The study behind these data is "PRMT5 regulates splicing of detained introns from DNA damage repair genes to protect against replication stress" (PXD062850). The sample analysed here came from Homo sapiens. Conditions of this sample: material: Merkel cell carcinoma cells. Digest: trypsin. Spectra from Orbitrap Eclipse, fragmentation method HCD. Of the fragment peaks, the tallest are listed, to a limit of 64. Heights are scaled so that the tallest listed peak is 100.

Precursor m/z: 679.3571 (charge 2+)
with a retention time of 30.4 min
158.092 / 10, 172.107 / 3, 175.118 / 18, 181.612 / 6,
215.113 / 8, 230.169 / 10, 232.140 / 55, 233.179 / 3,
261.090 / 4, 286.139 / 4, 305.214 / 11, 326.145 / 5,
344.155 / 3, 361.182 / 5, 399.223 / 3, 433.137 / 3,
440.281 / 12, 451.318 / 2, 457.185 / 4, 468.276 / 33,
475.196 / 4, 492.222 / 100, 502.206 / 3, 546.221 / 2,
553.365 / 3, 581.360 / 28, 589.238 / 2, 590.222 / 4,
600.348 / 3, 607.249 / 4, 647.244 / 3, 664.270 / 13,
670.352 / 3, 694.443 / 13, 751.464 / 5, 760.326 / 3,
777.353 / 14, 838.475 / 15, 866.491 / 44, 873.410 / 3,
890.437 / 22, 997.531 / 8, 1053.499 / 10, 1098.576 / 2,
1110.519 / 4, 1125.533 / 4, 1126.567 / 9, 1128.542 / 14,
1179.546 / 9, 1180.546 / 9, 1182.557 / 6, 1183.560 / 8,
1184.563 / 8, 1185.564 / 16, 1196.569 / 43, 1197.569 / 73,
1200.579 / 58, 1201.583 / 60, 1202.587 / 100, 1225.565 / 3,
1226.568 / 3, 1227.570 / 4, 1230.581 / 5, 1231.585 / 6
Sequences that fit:
1. [TMTpro]-YLLGDMEGR	99%
Mods: a TMTpro tag on the N-terminus | Elemental formula: C53[13C]7H97N13[15N]2O18S | Precursor error: -2.6 ppm | Intensity explained: 48% | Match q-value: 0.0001 | Protein: DNA damage-binding protein 1 (DDB1, Q16531)
Fragment matches: 158.09 is y1-NH3, 175.12 is y1, 215.11 is y2-NH3, 232.14 is y2, 261.09 is internal ME, 286.14 is internal LGD, 305.21 is tag ion, 344.16 is y3-NH3, 361.18 is y3, 399.22 is internal LLGD, 433.14 is internal GDME, 440.28 is a1, 468.28 is b1, 475.20 is y4-NH3, 492.22 is y4, 553.37 is a2, 581.36 is b2, 589.24 is y5-H2O, 590.22 is y5-NH3, 607.25 is y5, 647.24 is y6-NH3, 664.27 is y6, 670.35 is parent-H2O 2+, 694.44 is b3, 751.46 is b4, 760.33 is y7-NH3, 777.35 is y7, 866.49 is b5, 873.41 is y8-NH3, 890.44 is y8, 997.53 is b6, 1098.58 is a7, 1126.57 is b7